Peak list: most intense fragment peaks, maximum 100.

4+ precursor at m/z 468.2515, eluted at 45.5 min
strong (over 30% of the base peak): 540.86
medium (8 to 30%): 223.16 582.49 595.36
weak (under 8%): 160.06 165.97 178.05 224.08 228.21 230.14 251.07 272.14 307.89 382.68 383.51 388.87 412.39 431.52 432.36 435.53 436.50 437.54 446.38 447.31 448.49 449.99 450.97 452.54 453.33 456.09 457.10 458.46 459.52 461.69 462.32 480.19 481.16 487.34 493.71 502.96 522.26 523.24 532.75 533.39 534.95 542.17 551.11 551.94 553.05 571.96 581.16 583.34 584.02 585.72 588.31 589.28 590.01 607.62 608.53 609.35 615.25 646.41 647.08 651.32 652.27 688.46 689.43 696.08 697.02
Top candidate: SYNDVKVGDKIEVFEK (confidence 0.99)
Formula: C84H132N20O28; Calculated monoisotopic mass: 1868.9520 Da; Precursor mass error: +13.3 ppm; Cleavages seen: 6 of 15; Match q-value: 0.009; Neutral mass: 1868.977 Da; Order not fixed by the main ion series: N3-D4, V7-I11, E12-K16
Assigned peaks: a2 223.16; b2 251.07; b4 480.19; b4 isotope 481.16; y14^3 540.86; y10^2 582.49; y15^3 595.36; y11^2 646.41; y5 651.32; y5 isotope 652.27

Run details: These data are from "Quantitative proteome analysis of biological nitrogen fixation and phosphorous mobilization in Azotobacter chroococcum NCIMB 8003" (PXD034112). Sample conditions: organism: Azotobacter chroococcum; strain: NCIMB 8003; material: cells. Cleavage enzyme: trypsin. Acquisition: CID on Orbitrap Fusion. Fragment m/z values are accurate only to about 0.5.